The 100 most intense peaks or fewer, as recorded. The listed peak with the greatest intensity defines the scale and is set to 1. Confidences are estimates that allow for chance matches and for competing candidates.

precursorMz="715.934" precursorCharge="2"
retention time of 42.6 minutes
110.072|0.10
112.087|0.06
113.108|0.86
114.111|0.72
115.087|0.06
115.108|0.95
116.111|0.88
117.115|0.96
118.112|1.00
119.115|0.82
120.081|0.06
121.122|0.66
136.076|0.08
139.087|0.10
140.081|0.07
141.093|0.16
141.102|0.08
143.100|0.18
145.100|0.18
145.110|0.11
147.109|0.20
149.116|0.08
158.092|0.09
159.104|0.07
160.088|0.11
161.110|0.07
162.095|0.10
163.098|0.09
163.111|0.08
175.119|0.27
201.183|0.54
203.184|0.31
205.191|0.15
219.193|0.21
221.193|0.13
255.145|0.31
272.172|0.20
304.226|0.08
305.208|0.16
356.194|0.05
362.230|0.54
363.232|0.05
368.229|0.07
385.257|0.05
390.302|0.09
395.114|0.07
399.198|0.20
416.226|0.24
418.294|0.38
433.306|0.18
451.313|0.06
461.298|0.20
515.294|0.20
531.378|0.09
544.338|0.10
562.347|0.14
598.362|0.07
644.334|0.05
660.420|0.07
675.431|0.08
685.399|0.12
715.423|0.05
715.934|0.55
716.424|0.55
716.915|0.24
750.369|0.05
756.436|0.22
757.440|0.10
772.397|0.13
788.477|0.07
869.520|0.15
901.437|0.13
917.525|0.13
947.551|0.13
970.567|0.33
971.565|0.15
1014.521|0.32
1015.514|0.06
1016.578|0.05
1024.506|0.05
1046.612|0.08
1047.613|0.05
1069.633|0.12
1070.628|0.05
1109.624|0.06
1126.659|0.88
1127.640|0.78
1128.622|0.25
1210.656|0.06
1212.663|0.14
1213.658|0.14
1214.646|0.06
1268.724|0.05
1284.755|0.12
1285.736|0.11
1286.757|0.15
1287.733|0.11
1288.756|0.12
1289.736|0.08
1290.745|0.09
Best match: [iTRAQ8plex]-GVTIASGGVLPR (confidence 99%)
Modifications: an iTRAQ 8-plex tag on the N-terminus; Chemical formula: C56[13C]7H111N18[15N]O18; Calculated monoisotopic mass: 1429.8560 Da; Matched intensity: 53%; Cleavages seen: 10 of 11; Species: Homo sapiens; Observed mass: 1429.853 Da; Order taken from the database: none
Fragment assignments: 112.087 [immonium R-17] | 113.108 [reporter ion] | 114.111 [reporter ion] | 115.108 [reporter ion] | 116.111 [reporter ion] | 117.115 [reporter ion] | 118.112 [reporter ion] | 119.115 [reporter ion] | 121.122 [reporter ion] | 158.092 [y1-17] | 175.119 [y1] | 255.145 [y2-17] | 272.172 [y2] | 362.230 [b1] | 363.232 [b1+i] | 368.229 [y3-17] | 385.257 [y3] | 433.306 [a2] | 461.298 [b2] | 544.338 [b3-18] | 562.347 [b3] | 598.362 [y6] | 675.431 [b4] | 685.399 [y7] | 715.934 [precursor(2+)] | 756.436 [y8] | 757.440 [y8+i] | 869.520 [y9] | 947.551 [b8] | 970.567 [y10] | 971.565 [y10+i] | 1046.612 [b9] | 1047.613 [b9+i] | 1069.633 [y11] | 1070.628 [y11+i]

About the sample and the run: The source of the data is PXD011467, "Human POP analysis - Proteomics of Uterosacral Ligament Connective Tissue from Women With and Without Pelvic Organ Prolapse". This sample is of Homo sapiens origin. The proteins had been digested by trypsin. Analysis was carried out on Q Exactive.